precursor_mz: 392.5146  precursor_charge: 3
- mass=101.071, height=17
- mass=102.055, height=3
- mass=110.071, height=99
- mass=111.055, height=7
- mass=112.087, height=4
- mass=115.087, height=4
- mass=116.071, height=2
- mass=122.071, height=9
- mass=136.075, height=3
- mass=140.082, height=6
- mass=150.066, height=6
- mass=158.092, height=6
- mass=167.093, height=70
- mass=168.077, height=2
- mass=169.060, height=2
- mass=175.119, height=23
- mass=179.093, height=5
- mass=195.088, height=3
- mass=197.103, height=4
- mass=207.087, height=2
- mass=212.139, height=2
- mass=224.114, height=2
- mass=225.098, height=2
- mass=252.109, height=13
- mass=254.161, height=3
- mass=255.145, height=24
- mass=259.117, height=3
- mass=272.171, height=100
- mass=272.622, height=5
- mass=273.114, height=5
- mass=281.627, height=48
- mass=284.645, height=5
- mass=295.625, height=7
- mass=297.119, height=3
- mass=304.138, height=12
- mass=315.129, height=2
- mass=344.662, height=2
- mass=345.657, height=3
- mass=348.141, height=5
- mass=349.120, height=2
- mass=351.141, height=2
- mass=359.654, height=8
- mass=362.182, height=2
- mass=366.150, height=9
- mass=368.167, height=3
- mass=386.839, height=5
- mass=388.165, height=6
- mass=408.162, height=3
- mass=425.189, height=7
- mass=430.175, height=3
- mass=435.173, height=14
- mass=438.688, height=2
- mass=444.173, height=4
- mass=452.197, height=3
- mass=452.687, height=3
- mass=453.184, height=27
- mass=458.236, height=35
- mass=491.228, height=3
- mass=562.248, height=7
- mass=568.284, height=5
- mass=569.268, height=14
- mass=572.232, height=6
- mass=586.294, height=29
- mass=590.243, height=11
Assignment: [+57.0215]-HGNSHQGEPR
Chance of being right: 75%
Alternatives: H[+57.0215]GNSHQGEPR (10%)
These differ only in where the modification sits.
Protein's organism: Homo sapiens; Precursor neutral mass: 1174.522 Da
Matched peaks (top candidate): {"101.071": "imm Q", "102.055": "imm E", "110.071": "imm H", "112.087": "imm R-NH3", "158.092": "y1-NH3", "167.093": "a1", "175.119": "y1", "195.088": "b1", "197.103": "internal-SH-CO", "207.087": "internal-SH-H2O", "224.114": "a2", "225.098": "internal-SH", "252.109": "b2", "254.161": "y2-H2O", "255.145": "y2-NH3", "272.171": "y2", "284.645": "y5-H2O^2+", "295.625": "b5^2+", "297.119": "internal-QGE-H2O", "315.129": "internal-QGE", "348.141": "b3-H2O", "351.141": "b6-NH3^2+", "359.654": "b6^2+", "362.182": "y6^2+", "366.150": "b3", "386.839": "precursor-NH3^3+", "388.165": "b7^2+", "425.189": "a4", "435.173": "b4-H2O", "444.173": "b8-NH3^2+", "452.687": "b8^2+", "453.184": "b4", "458.236": "y4", "491.228": "y9^2+", "562.248": "a5", "568.284": "y5-H2O", "569.268": "y5-NH3", "572.232": "b5-H2O", "586.294": "y5", "590.243": "b5"}

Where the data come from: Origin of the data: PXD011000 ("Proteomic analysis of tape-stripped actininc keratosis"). The sample was taken from Homo sapiens. Sample conditions: material: skin stratum corneum (tape strip); clinical group: normal skin. The digestion used trypsin. Setup: Q Exactive, HCD.